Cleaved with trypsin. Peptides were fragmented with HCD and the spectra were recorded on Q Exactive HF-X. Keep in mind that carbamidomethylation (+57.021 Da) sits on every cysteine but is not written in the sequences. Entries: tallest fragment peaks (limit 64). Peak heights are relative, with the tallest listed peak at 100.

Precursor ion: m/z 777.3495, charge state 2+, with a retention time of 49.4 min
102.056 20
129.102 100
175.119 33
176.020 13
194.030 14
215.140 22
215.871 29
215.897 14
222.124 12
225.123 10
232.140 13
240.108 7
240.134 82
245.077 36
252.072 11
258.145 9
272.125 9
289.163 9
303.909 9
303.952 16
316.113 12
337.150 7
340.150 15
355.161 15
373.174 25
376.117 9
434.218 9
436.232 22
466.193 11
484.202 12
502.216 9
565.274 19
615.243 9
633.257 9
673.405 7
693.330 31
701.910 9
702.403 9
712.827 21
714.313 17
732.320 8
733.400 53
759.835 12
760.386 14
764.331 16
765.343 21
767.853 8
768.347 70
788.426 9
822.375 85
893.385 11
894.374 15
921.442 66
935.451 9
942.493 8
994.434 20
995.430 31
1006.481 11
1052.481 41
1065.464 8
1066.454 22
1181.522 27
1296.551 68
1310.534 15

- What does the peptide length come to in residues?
  Peptide length = 12 residues.

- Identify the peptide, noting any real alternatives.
  EKDEMVEQEFNR - 0.99

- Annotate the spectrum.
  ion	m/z
y6	822.375
b2-H2O	240.134
precursor-H2O 2+	768.347
y10	1296.551
y7	921.442
y8	1052.481
internal DE	245.077
y1	175.119
y5	693.330
y9	1181.522
b3	373.174
y3	436.232
y11 2+	712.827
a1	102.056
y4	565.274
b6-H2O	714.313
b3-H2O	355.161
b4-H2O	484.202
b5	633.257
b5-H2O	615.243
y2	289.163
b4	502.216
b2	258.145
internal DEM	376.117
b6	732.320

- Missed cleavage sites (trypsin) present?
  Missed cleavages: 1; C-terminal to K2.